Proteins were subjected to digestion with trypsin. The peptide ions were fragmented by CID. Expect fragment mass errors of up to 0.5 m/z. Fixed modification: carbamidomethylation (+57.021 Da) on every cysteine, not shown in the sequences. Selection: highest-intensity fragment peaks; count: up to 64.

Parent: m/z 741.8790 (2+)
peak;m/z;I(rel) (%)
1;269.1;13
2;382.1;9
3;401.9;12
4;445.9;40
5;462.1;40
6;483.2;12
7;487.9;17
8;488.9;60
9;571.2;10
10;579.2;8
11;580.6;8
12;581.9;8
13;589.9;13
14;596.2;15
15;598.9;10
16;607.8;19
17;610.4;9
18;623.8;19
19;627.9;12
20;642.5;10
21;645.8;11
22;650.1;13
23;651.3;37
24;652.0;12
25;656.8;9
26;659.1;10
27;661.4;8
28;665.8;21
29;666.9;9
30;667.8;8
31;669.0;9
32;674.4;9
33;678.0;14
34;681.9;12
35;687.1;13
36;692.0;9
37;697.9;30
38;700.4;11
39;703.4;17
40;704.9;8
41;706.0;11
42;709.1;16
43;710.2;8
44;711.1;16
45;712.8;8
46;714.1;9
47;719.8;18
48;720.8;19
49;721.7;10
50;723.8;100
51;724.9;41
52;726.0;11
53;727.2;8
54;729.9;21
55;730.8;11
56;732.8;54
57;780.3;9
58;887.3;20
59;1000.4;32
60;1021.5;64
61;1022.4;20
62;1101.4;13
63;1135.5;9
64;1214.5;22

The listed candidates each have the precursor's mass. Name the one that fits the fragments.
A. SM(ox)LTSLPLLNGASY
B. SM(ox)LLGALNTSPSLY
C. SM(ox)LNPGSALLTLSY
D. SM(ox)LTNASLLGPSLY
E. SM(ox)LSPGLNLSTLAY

Best fit: C

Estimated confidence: 0.98
Peak annotations: 269.1: y2, 382.1: y3, 462.1: b4, 483.2: y4, 596.2: y5, 732.8: prec-H2O^2, 780.3: y7, 887.3: b9, 1000.4: b10, 1021.5: y10, 1022.4: y10+i, 1101.4: b11, 1135.5: y11, 1214.5: b12